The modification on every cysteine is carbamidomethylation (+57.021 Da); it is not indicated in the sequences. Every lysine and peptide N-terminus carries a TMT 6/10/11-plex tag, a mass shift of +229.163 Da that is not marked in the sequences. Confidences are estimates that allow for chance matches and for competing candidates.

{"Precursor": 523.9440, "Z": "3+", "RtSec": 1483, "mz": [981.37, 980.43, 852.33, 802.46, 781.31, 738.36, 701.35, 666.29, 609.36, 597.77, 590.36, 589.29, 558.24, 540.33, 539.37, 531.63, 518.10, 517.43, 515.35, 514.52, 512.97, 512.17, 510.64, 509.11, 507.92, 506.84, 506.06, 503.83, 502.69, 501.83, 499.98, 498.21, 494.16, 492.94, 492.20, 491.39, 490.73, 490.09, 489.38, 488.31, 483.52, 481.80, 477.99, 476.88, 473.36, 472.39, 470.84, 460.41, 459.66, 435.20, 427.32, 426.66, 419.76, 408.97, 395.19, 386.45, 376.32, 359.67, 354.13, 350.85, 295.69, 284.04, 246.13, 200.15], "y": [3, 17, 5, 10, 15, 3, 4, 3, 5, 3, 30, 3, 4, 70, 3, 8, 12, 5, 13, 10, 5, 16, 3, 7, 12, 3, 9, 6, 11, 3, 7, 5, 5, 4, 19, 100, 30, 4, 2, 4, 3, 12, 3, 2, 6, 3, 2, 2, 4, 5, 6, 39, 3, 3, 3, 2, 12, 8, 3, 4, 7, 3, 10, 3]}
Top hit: EYSGDAQVDK 0.99
Monoisotopic mass: 1568.8088 Da
Explained intensity: 59%
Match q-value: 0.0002
Protein's organism: Homo sapiens
Measured neutral mass: 1568.810 Da
Stretches of unproven order: E1-S3
Fragment assignments:
y1	376.32
y2	491.39
y2++	246.13
y3	590.36
b3	609.36
b4	666.29
b5	781.31
b6	852.33
b6++	426.66
b7	980.43
b7++	490.73
b8++	540.33
precursor-H2O+++	518.10
y2 13C	492.20
b7 13C	981.37

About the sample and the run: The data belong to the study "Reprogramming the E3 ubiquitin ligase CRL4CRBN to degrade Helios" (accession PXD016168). Species: Homo sapiens. Sample details: run type: fraction series; strain: Jurkat; material: cells; health: T-cell acute lymphoblastic leukemia cell line; time: 4 hours; tmt channels: vehicle (DMSO) x3, ALV1 1 µM, ALV2 1 µM; fraction: 4. Digestion protease: trypsin. Instrument and fragmentation method: Orbitrap Fusion Lumos, CID. The fragment scans are low resolution (about ±0.5 m/z).